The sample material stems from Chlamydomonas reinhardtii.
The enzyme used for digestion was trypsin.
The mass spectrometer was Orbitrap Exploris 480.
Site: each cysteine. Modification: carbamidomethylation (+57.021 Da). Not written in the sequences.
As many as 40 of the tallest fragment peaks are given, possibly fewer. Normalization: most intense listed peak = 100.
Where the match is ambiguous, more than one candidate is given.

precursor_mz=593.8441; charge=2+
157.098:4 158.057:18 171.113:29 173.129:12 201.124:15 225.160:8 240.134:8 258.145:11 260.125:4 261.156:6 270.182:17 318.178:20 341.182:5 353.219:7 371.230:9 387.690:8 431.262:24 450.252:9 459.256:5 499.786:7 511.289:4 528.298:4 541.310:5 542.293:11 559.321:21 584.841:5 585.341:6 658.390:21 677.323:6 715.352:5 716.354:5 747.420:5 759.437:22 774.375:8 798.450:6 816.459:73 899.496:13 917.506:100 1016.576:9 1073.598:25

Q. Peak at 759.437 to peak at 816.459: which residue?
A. The interval measures 57.022 and matches glycine (G), residue mass 57.021.

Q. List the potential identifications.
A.
* LGVTGTVQLGNK: 0.99

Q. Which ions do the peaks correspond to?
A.
157.098	int GV
171.113	b2
173.129	int VT-CO
201.124	int VT
240.134	int GVT-H2O
258.145	int GVT
260.125	int TGT
261.156	y2
270.182	b3
318.178	y3
353.219	b4-H2O
371.230	b4
431.262	y4
450.252	y9-H2O(2+)
459.256	y9(2+)
499.786	y10-H2O(2+)
511.289	b6-H2O
528.298	y11-H2O(2+)
542.293	y5-NH3
559.321	y5
584.841	p-H2O(2+)
585.341	p-H2O(2+) 13C
658.390	y6
759.437	y7
798.450	y8-H2O
816.459	y8
899.496	y9-H2O
917.506	y9
1016.576	y10
1073.598	y11

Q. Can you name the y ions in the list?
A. y2, y3, y4, y5, y6, y7, y8, y9, y10 and y11.

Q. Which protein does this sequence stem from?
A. NAD(P)-binding domain-containing protein (CHLRE_06g269050v5, A0A2K3DN68), residues 67 to 78.

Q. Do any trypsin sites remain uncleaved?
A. No missed cleavages.

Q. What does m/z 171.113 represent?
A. m/z 171.113: b2, the first 2 residues (LG), charge 1+.